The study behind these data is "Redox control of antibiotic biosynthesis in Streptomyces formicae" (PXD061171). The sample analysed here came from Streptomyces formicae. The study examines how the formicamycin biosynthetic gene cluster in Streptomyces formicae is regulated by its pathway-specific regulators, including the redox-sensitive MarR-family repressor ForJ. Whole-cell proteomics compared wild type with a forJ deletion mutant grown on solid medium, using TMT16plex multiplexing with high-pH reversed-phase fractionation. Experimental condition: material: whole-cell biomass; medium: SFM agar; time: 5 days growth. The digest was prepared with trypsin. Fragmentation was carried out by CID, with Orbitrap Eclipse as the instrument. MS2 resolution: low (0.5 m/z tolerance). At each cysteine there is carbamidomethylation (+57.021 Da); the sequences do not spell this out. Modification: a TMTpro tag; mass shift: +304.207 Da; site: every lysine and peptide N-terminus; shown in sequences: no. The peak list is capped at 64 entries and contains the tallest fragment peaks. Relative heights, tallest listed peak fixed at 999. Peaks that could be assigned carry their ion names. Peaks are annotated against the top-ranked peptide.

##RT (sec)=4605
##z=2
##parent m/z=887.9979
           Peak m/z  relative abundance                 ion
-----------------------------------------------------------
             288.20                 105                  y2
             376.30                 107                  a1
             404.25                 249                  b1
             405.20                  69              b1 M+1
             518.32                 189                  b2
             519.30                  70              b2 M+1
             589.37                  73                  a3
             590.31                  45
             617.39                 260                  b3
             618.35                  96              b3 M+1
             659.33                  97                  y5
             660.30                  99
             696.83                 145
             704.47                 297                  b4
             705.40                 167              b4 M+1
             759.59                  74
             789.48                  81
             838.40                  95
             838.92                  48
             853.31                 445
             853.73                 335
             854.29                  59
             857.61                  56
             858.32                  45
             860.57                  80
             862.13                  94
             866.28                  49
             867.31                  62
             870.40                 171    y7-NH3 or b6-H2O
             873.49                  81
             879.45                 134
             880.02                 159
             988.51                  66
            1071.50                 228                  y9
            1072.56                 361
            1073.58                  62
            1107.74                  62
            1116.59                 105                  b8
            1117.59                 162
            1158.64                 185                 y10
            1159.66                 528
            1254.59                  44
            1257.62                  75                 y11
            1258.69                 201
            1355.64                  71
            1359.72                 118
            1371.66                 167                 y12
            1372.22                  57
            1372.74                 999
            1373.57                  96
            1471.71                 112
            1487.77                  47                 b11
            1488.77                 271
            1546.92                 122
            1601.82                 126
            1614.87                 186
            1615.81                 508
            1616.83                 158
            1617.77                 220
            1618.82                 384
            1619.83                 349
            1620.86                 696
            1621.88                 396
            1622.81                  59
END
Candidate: VNVSPSVELEELR
Chance of being right: 0.99
Alternatives: none
Modifications: only the fixed ones
Calculated monoisotopic mass: 1773.9797 Da
Explained intensity: 24%
Cleavages seen: 6 of 12
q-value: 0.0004
Protein: AAA ATPase forming ring-shaped complexes (arc, A0A291Q4L0)
Protein's organism: Streptomyces formicae